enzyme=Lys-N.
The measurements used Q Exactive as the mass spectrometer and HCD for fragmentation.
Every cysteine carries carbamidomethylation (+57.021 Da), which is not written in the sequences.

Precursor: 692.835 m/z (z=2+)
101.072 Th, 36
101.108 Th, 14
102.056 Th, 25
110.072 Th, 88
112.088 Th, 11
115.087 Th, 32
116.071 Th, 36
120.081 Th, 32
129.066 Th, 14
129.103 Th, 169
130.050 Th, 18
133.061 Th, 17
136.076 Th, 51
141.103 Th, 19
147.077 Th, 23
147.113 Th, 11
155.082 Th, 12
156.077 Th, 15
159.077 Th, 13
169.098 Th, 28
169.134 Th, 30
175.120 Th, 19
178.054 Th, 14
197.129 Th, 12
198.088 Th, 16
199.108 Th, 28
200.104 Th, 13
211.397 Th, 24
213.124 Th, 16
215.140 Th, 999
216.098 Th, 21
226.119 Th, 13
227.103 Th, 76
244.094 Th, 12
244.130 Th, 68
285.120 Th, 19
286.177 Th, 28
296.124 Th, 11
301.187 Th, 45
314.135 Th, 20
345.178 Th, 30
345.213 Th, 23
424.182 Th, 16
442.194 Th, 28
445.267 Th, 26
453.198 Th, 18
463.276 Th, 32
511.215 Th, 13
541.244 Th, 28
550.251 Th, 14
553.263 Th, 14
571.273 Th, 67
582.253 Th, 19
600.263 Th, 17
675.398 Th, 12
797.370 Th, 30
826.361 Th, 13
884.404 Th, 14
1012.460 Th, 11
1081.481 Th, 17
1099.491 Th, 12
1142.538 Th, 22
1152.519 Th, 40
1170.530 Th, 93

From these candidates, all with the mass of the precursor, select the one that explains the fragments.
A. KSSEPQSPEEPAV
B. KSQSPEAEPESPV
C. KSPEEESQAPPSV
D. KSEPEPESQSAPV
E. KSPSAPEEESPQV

Option: D; peptide: KSEPEPESQSAPV. Matched b and y ions: 3 for A, 2 for B, 1 for C, 10 for D and 0 for E.

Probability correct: 0.99
Peak labels: 215.14 is y2+, 1170.53 is b11+, 227.10 is internal EP, 571.27 is b5+, 1152.52 is b11-H2O+, 101.07 is imm Q, 797.37 is b7+, 345.18 is b3+, 169.10 is internal AP, 199.11 is b2-NH3+, 541.24 is b10-H2O++, 286.18 is y3+, 442.19 is internal PESQ, 102.06 is imm E, 1142.54 is a11+, 216.10 is internal SQ, 314.14 is internal SEP, 141.10 is internal AP-CO, 453.20 is internal EPEP, 1081.48 is b10-H2O+, 600.26 is internal PESQSA, 198.09 is internal SQ-H2O, 101.11 is a1+, 550.25 is b10++, 553.26 is b5-H2O+, 884.40 is b8+, 159.08 is internal SA, 1099.49 is b10+, 197.13 is y2-H2O+, 1012.46 is b9+, 296.12 is internal SEP-H2O